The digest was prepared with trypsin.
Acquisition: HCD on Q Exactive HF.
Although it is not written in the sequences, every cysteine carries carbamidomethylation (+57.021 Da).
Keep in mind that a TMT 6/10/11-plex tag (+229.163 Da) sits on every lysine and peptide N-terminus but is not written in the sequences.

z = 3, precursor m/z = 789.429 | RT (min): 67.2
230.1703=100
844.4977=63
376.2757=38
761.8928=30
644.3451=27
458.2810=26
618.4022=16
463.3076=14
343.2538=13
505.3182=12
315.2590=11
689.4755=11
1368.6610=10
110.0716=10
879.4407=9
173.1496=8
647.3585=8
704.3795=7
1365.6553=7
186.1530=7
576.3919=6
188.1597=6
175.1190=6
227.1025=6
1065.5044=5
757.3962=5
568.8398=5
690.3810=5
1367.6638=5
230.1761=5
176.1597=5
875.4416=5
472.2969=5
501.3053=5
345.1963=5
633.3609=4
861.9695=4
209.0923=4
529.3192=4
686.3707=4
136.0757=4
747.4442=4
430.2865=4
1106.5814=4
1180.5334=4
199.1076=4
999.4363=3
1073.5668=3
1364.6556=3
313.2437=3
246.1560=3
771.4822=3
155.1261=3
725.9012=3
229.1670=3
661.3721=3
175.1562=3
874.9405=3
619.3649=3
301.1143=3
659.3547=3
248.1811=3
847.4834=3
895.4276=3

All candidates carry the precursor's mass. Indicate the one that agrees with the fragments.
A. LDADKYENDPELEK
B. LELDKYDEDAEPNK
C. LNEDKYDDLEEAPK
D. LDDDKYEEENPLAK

A. How many b and y ions does each candidate match? 16 for A, 3 for B, 2 for C and 4 for D.

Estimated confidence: 0.99
Assignments: 376.2757: y1+; 505.3182: y2+; 618.4022: y3+; 747.4442: y4+; 844.4977: y5+; 1073.5668: y7+; 861.9695: y10++; 343.2538: b1+; 458.2810: b2+; 529.3192: b3+; 644.3451: b4+; 501.3053: b5++; 647.3585: b7++; 704.3795: b8++; 761.8928: b9++; 874.9405: b11++; 315.2590: a1+; 430.2865: a2+; 199.1076: internal PE-CO; 209.0923: internal PE-H2O; 227.1025: internal PE; 659.3547: internal DADK; 136.0757: Y immonium; 230.1703: intact tag; 875.4416: b11++ isotope